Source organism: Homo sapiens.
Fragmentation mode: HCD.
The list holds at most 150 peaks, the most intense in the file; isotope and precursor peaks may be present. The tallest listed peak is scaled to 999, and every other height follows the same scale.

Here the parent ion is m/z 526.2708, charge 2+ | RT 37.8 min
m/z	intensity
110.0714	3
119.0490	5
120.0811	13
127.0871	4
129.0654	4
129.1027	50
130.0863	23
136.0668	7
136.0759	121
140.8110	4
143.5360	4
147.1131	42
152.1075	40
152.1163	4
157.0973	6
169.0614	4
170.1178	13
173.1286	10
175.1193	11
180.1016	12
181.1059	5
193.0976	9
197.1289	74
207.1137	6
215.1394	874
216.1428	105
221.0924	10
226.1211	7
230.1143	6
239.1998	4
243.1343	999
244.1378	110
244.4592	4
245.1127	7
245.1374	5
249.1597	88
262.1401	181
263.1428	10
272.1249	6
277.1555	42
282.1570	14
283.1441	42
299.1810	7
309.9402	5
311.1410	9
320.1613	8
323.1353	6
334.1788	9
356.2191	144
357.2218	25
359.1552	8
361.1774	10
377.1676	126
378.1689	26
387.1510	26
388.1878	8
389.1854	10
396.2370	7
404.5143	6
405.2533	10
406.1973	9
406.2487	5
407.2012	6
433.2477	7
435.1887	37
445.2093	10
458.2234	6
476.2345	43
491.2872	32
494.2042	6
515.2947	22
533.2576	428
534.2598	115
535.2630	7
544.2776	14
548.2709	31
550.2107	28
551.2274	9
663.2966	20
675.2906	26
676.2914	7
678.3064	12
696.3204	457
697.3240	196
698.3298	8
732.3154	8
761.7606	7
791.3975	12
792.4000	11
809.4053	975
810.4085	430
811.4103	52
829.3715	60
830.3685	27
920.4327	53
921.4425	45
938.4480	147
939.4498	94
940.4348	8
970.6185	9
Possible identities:
#1 LELYGVDDK: 99%
PTMs: none
Monoisotopic mass: 1050.5233 Da
Matched intensity: 90%
Bond coverage: 8 of 8
Measured neutral mass: 1050.527 Da
Residues the ladder does not order: none
Ions assigned: y1-H2O (129.1027); y1-NH3 (130.0863); Imm-Y (136.0759); y1 (147.1131); int GV (157.0973); int YG-CO (193.0976); a2 (215.1394); a2 iso1 (216.1428); int YG (221.0924); b2 (243.1343); b2 iso1 (244.1378); y2-NH3 (245.1127); int LY-CO (249.1597); y2 (262.1401); y2 iso1 (263.1428); int GVD (272.1249); int LY (277.1555); int YGV (320.1613); int LYG (334.1788); b3 (356.2191); b3 iso1 (357.2218); y3-H2O (359.1552); y3 (377.1676); y3 iso1 (378.1689); int GVDD (387.1510); int ELY-H2O (388.1878); int ELY (406.1973); int LYGV (433.2477); int YGVD (435.1887); y4-H2O (458.2234); y4 (476.2345); y5 (533.2576); y5 iso1 (534.2598); y5 iso2 (535.2630); y6-H2O (678.3064); y6 (696.3204); y6 iso1 (697.3240); y6 iso2 (698.3298); y7-H2O (791.3975); y7-H2O iso1 (792.4000); y7 (809.4053); y7 iso1 (810.4085); y7 iso2 (811.4103); y8-H2O (920.4327); y8-H2O iso1 (921.4425); y8 (938.4480); y8 iso1 (939.4498)